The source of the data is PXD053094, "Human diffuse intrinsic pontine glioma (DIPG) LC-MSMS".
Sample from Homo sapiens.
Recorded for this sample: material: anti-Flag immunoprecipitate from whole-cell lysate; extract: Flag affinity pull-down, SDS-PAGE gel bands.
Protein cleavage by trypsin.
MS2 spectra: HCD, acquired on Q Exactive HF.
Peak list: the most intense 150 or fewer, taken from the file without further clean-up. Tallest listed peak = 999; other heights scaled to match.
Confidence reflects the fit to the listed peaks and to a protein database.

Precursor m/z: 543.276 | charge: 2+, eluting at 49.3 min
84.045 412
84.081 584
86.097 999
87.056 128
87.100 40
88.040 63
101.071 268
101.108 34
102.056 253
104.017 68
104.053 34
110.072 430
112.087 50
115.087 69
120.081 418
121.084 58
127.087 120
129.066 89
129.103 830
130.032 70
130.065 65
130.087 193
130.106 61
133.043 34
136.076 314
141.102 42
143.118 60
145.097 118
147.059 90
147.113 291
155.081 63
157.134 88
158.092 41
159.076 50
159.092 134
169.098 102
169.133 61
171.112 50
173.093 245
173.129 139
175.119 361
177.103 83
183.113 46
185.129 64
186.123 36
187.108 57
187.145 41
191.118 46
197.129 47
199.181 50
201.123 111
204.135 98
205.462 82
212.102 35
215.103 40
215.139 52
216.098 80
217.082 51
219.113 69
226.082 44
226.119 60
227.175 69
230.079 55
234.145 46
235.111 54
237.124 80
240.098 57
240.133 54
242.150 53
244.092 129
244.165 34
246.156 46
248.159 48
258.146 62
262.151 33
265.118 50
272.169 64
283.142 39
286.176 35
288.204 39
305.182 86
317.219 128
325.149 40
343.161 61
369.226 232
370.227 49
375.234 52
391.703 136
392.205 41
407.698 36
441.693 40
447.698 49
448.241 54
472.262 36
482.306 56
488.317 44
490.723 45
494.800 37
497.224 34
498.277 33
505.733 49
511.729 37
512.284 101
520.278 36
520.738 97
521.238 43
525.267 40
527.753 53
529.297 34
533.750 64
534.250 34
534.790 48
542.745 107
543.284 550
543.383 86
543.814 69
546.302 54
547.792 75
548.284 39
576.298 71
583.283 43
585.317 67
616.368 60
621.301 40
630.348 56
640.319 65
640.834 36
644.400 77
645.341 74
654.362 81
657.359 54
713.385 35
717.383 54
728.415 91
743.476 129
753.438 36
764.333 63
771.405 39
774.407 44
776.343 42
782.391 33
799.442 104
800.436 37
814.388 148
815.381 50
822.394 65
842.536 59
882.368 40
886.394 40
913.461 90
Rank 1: TAVC(cam)D(cam)IPPR
Confidence: favoured
Next best: none
Annotation: 86.097 [immonium L/I], 87.100 [immonium L/I+i], 112.087 [immonium R-NH3], 133.043 [immonium C(cam)], 145.097 [a2], 155.081 [b2-H2O], 158.092 [y1-NH3], 173.093 [b2], 175.119 [y1], 244.165 [a3], 272.169 [y2], 369.226 [y3], 370.227 [y3+i], 407.698 [y6(2+)], 482.306 [y4], 654.362 [y5], 814.388 [b7], 913.461 [y7]